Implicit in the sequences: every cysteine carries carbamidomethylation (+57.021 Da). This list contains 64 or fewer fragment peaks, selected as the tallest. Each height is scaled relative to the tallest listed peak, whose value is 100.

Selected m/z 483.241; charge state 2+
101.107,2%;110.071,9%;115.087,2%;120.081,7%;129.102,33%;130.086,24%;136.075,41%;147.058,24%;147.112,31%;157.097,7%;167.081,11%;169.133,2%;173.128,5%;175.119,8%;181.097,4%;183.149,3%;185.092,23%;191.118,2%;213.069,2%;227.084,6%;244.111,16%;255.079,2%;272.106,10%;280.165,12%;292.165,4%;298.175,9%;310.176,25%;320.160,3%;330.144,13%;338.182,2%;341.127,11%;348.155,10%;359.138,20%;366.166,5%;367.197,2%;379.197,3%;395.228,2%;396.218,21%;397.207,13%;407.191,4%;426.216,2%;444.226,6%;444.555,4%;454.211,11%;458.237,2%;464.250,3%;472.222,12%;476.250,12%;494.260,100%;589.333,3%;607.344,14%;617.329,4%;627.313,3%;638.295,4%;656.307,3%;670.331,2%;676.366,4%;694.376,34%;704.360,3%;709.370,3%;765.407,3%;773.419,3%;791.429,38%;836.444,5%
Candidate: (+43.01)-MPSLPSYK 0.99
Elemental formula: C43H68N10O13S
Calculated mass: 964.4688 Da
Explained intensity: 86%
Cleavages seen: 7 of 7
From protein: Transketolase (TKT, P29401)
Location: 303-310
Observed mass: 964.467 Da
Peak annotations: 101.107 = immonium K | 129.102 = y1-18 | 130.086 = y1-17 | 136.075 = immonium Y | 147.058 = a1 | 147.112 = y1 | 157.097 = internal PS-28 | 167.081 = internal PS-18 | 185.092 = internal PS | 244.111 = a2 | 272.106 = b2 | 280.165 = internal PSL-18 | 292.165 = y2-18 | 298.175 = internal PSL | 310.176 = y2 | 330.144 = internal PSY-18 | 341.127 = b3-18 | 348.155 = internal PSY | 359.138 = b3 | 379.197 = y3-18 | 395.228 = internal PSLP | 396.218 = y7^2 | 397.207 = y3 | 444.226 = a4 | 454.211 = b4-18 | 472.222 = b4 | 476.250 = y4-18 | 494.260 = y4 | 589.333 = y5-18 | 607.344 = y5 | 638.295 = b6-18 | 656.307 = b6 | 676.366 = y6-18 | 694.376 = y6 | 773.419 = y7-18 | 791.429 = y7

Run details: Source species: Homo sapiens. The protease used was trypsin. Acquired with HCD fragmentation.